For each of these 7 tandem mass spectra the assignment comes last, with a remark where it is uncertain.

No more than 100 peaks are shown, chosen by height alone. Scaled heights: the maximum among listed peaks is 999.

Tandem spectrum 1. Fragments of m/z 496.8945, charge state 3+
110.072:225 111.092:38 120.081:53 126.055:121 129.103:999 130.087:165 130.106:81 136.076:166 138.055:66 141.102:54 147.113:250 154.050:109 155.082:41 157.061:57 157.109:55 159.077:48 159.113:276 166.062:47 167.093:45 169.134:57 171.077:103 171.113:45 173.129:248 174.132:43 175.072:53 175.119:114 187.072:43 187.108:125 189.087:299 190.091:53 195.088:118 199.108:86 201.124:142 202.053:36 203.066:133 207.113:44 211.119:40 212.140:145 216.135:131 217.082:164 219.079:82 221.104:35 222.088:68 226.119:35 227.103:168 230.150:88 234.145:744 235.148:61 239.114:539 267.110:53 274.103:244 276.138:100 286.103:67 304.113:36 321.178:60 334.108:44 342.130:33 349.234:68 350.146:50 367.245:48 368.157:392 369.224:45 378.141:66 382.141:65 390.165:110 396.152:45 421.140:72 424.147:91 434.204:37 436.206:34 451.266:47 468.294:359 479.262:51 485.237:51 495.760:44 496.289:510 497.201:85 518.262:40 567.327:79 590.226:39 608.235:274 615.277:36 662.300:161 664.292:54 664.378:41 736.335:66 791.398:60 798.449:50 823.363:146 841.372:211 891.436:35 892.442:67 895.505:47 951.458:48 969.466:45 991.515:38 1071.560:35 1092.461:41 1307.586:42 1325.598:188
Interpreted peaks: y1-H2O 129.103 | y1-NH3 130.087 | y1-H2O M+1 130.106 | Imm-Y 136.076 | y1 147.113 | a2 159.113 | b2 187.108 | y2-H2O 216.135 | y2 234.145 | y2 M+1 235.148 | SDA internal 274.103 | DAM[Oxidation] internal 334.108 | PEY internal 390.165 | SDAM[Oxidation] internal 421.140 | y3-H2O 434.204 | y7^2 485.237 | KPEY internal 518.262 | PEYW[Dioxidation] internal 608.235 | y4 615.277 | y6-H2O 823.363 | y6 841.372 | y7-H2O 951.458 | y7 969.466 | y11-CH4SO 1325.598
Interpretation: VSDAM[Oxidation]KPEYW[Dioxidation]SK [0.90]
Bond coverage: 6 of 11; Order not shown by the fragments: V1-S2, D3-M5, P7-E8, Y9-W10

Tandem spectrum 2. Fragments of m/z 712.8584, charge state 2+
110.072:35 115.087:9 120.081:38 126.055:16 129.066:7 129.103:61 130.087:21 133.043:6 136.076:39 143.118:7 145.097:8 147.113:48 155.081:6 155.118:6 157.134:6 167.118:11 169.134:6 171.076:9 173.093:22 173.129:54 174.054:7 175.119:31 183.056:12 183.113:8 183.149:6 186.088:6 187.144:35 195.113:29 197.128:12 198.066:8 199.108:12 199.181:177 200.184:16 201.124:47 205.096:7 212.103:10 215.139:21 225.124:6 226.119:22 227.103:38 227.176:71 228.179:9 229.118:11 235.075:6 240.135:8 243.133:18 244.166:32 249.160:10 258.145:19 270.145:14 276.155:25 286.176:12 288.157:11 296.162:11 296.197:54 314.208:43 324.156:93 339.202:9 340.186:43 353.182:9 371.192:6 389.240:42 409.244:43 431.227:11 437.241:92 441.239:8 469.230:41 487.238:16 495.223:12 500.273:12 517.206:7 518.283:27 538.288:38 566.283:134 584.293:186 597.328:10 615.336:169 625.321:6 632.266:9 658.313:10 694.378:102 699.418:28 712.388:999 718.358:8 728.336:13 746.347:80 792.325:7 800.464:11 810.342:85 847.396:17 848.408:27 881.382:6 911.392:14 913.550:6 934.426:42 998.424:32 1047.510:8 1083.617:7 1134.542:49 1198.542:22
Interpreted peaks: y1-H2O 129.103 | y1-NH3 130.087 | y1 147.113 | a2 199.181 | a2 M+1 200.184 | b2 227.176 | b2 M+1 228.179 | SLS-H2O internal 270.145 | SLS internal 288.157 | b3-H2O 296.197 | b3 314.208 | y5-CH4SO 431.227 | y5 495.223 | PW[Dioxidation]GGS internal 517.206 | y7-CH4SO 746.347 | y7 810.342 | y8-CH4SO 847.396 | y8 911.392 | y9-CH4SO 934.426 | y9 998.424 | y10-CH4SO 1047.510 | y11-CH4SO 1134.542 | y11 1198.542
Interpretation: LISLSTPW[Dioxidation]GGSM[Oxidation]K [0.90]
Bond coverage: 7 of 12; Order not shown by the fragments: P7-W8, G9-M12

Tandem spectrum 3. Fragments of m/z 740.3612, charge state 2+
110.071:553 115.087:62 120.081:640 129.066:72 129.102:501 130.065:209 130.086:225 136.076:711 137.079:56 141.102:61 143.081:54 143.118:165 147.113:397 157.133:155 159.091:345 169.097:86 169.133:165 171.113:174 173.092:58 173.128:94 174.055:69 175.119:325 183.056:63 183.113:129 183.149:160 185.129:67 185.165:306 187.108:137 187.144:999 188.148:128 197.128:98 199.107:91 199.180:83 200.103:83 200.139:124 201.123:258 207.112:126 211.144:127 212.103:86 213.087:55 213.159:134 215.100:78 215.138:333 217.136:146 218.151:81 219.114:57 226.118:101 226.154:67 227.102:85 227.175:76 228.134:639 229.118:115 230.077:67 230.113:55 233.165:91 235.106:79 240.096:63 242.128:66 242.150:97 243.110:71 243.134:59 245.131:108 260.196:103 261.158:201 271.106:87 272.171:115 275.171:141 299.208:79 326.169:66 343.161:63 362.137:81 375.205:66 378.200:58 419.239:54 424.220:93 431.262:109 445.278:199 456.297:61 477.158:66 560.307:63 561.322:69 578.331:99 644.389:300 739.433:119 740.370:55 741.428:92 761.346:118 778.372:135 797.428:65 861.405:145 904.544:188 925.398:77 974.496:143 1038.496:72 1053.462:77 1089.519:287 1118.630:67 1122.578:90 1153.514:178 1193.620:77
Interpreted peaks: y1-H2O 129.102 | y1-NH3 130.086 | y1 147.113 | Imm-W 159.091 | a3 200.139 | b3 228.134 | y2 260.196 | b5-H2O 424.220 | y4 445.278 | y5 560.307 | y6-NH3 761.346 | y6 778.372 | y7-CH4SO 861.405 | y7 925.398 | y8-CH4SO 974.496 | y8 1038.496 | y9-CH4SO 1089.519 | y9 1153.514
Interpretation: GGLVDLM[Oxidation]W[Dioxidation]DGQLK [0.90]
Bond coverage: 9 of 12; Order not shown by the fragments: G1-L3, G10-Q11

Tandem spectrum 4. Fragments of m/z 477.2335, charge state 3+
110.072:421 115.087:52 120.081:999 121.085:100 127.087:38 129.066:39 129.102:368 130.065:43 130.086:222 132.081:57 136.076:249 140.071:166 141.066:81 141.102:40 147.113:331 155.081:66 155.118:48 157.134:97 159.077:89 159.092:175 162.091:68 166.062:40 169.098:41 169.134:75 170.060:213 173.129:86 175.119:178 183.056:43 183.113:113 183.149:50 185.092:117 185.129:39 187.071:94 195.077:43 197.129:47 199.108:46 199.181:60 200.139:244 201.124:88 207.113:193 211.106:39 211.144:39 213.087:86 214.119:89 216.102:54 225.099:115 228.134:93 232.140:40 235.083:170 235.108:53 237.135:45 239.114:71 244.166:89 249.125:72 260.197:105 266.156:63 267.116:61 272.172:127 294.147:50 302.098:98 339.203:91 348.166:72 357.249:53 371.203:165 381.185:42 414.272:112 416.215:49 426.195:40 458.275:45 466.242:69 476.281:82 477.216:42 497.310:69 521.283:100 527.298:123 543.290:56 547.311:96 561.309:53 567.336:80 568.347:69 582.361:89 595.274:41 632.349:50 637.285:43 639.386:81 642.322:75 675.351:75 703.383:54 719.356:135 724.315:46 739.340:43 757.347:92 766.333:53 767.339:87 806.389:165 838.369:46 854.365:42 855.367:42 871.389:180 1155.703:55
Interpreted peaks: Imm-H 110.072 | y1-H2O 129.102 | y1-NH3 130.086 | y1 147.113 | b2-H2O 197.129 | y2 260.197 | y3 357.249 | y4 414.272 | b8-H2O^2 426.195 | y5-CH4SO 497.310 | y5 561.309 | y6-CH4SO 568.347 | y6 632.349 | y7-CH4SO 639.386 | y7 703.383
Interpretation: LTHN[Deamidated]MEAAM[Oxidation]GPLK [0.70]; or LTHNMEAAM[Oxidation]GPLK picked at isotope +1 [0.20]
A deamidated peptide is hard to tell from a heavier isotope of the unmodified one.

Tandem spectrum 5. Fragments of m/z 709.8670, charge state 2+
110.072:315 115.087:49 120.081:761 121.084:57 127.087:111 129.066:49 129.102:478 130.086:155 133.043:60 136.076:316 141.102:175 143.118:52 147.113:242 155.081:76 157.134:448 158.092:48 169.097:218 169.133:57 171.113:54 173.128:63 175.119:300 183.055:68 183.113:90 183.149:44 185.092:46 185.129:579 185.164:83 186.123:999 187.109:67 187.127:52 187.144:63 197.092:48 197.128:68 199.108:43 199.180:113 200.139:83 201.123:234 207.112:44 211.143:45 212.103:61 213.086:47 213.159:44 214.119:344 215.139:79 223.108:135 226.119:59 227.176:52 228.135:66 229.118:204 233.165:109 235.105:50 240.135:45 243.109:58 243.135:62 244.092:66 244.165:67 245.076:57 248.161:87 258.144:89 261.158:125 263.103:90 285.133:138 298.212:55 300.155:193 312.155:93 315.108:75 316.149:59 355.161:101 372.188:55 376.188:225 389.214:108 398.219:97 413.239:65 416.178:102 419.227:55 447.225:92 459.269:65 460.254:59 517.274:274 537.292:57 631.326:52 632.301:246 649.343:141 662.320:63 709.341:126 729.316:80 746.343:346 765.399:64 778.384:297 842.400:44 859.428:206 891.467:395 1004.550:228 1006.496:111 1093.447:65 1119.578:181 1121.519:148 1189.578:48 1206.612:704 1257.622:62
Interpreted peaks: Imm-F 120.081 | Imm-F M+1 121.084 | y1-H2O 129.102 | y1-NH3 130.086 | y1 147.113 | a2 157.134 | b2 185.129 | GAN internal 243.109 | N[Deamidated]GA internal 244.092 | y2-NH3 258.144 | b3 298.212 | ALD internal 300.155 | y3-NH3 372.188 | LDF internal 376.188 | y3 389.214 | b4 413.239 | ALDF internal 447.225 | y4 460.254 | y5 517.274 | y6 632.301 | y7-NH3 729.316 | y7 746.343 | y8-NH3 842.400 | y8 859.428 | y9 1006.496 | y10 1121.519
Interpretation: LALDFLNN[Deamidated]GANQK [0.98]
Bond coverage: 10 of 12; Order not shown by the fragments: L1-A2, N11-Q12

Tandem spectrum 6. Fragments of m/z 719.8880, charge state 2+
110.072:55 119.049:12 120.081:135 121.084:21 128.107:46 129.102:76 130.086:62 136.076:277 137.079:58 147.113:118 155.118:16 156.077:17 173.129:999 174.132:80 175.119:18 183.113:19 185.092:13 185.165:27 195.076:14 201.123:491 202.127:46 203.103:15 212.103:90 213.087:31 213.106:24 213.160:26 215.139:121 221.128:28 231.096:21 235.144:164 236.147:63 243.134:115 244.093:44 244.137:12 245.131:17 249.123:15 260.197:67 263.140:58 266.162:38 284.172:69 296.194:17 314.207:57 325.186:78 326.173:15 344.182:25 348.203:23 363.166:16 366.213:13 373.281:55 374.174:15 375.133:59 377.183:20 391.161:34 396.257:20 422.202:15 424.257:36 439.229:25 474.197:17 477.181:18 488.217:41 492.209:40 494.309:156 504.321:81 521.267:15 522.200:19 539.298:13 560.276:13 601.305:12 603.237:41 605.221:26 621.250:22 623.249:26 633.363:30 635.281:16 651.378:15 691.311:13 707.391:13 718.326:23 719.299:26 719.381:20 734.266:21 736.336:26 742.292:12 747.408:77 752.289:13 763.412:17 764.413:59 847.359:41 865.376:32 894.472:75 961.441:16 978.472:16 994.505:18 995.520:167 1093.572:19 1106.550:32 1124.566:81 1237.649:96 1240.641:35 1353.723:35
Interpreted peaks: Imm-F 120.081 | Imm-F M+1 121.084 | y1-H2O 129.102 | y1-NH3 130.086 | y1 147.113 | a2 173.129 | a2 M+1 174.132 | b2-H2O 183.113 | VL-CO internal 185.165 | b2 201.123 | b2 M+1 202.127 | ET-CO internal 203.103 | ET-H2O internal 213.087 | VL internal 213.160 | LE-CO internal 215.139 | TF-CO internal 221.128 | ET internal 231.096 | LE internal 243.134 | NE internal 244.093 | LE internal M+1 244.137 | ML internal 245.131 | TF internal 249.123 | y2 260.197 | b3-H2O 296.194 | b3 314.207 | LET-H2O internal 326.173 | LET internal 344.182 | TFN internal 363.166 | y3 373.281 | EML internal 374.174 | NEM internal 375.133 | FNE internal 391.161 | y7-NH3^2 439.229 | NEML internal 488.217 | ETFN internal 492.209 | y4 504.321 | FNEM internal 522.200 | y5 633.363 | y6 747.408 | y7 894.472 | y8 995.520 | y9-H2O 1106.550 | y9 1124.566 | y10 1237.649
Interpretation: TVLETFNEMLIK picked at isotope +1 [0.50]; or TVLETFNEMLLK picked at isotope +1 [0.50]
The I/L forms fit the peaks equally well.

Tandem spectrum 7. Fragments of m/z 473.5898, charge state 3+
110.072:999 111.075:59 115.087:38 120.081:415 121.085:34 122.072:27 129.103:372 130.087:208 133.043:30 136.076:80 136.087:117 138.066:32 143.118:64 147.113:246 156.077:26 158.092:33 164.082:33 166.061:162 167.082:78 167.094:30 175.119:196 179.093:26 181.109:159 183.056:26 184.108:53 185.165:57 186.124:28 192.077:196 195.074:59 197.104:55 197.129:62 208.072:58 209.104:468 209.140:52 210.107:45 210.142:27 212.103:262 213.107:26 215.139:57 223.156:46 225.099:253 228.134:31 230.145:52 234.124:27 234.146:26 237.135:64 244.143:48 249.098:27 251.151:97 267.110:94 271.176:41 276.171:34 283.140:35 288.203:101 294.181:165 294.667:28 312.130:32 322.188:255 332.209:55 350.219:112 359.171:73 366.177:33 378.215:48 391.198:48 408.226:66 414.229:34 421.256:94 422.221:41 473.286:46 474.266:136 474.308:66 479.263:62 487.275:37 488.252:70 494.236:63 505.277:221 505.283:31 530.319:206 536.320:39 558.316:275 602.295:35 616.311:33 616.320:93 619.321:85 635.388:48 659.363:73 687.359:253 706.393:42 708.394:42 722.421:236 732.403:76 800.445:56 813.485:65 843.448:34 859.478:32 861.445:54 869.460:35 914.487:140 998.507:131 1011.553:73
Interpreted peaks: Imm-H 110.072 | Imm-H M+1 111.075 | Imm-F 120.081 | Imm-F M+1 121.085 | y1-H2O 129.103 | y1-NH3 130.087 | y1 147.113 | a2 181.109 | NP-CO internal 184.108 | b2 209.104 | VH-CO internal 209.140 | b2 M+1 210.107 | NP internal 212.103 | NP internal M+1 213.107 | HL-CO internal 223.156 | LN internal 228.134 | VH internal 237.135 | HE-H2O internal 249.098 | HL internal 251.151 | HE internal 267.110 | y2-H2O 276.171 | y2 294.181 | b3 322.188 | HLV internal 350.219 | PNF internal 359.171 | VHE internal 366.177 | y3-NH3 391.198 | y3 408.226 | b4 421.256 | y7-H2O^2 422.221 | LVHE internal 479.263 | HLVH internal 487.275 | y4-NH3 488.252 | HELN internal 494.236 | y4 505.277 | a5 530.319 | b5 558.316 | y5-NH3 602.295 | y5 619.321 | a6 659.363 | b6 687.359 | y6 732.403 | b7 800.445 | y7 861.445 | b8 914.487 | y8 998.507
Interpretation: AHLVHELNPNFK [0.99]
Bond coverage: 10 of 11; Order not shown by the fragments: A1-H2

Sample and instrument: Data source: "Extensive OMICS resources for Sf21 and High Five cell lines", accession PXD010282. The study's record names Spodoptera frugiperda and Trichoplusia ni. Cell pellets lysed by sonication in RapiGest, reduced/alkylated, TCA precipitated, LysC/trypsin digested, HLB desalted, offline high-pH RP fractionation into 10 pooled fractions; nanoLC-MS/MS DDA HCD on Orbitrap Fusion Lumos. Enzyme: trypsin. The software merged each recognised isotope cluster into one peak at charge 1.